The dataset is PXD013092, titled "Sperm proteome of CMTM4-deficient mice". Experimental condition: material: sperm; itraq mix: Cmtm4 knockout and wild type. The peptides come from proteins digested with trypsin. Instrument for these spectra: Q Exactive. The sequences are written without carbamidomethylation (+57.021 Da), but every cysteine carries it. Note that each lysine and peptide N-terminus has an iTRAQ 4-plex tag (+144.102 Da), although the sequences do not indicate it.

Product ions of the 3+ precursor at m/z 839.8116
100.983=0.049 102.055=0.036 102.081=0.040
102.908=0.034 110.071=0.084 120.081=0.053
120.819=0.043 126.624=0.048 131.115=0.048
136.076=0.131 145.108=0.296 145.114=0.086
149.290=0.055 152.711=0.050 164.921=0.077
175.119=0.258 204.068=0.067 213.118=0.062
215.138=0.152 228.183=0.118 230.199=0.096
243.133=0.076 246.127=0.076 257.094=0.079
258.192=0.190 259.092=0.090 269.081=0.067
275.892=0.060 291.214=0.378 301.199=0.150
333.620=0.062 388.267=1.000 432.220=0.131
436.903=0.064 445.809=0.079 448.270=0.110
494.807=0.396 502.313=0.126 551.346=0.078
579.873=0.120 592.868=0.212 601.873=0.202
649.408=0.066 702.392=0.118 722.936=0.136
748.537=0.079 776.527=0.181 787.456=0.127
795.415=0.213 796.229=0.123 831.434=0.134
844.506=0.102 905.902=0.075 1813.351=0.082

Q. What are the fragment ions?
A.
- y1, 291.214
- y2, 388.267
- y3, 502.313
- y5, 702.392
- y6, 831.434
- b1, 258.192
- b4, 776.527
- b6++, 494.807
- b7++, 551.346
- b8++, 601.873
- b10++, 722.936
- b11++, 787.456
- b8-H2O++, 592.868
- b9-H2O++, 649.408
- a1, 230.199
- a4, 748.537
- int LT, 215.138
- int LE, 243.133
- int EE, 259.092
- imm(E), 102.055
- imm(F), 120.081
- whole tag, 145.108

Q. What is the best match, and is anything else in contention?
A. LVFKPDLTLEEIEAENPK (confidence 99%)

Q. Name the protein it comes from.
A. Beta-1,4-galactosyltransferase 4 (B4galt4, Q9JJ04), residues 90 to 107.

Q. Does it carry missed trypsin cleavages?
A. It has none.

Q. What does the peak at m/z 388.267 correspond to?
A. Peak at m/z 388.267, assigned y2: the last 2 residues (PK), charge 1+.

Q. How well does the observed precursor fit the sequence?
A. m/z calculated: 839.8107. Resulting error: +1.0 ppm.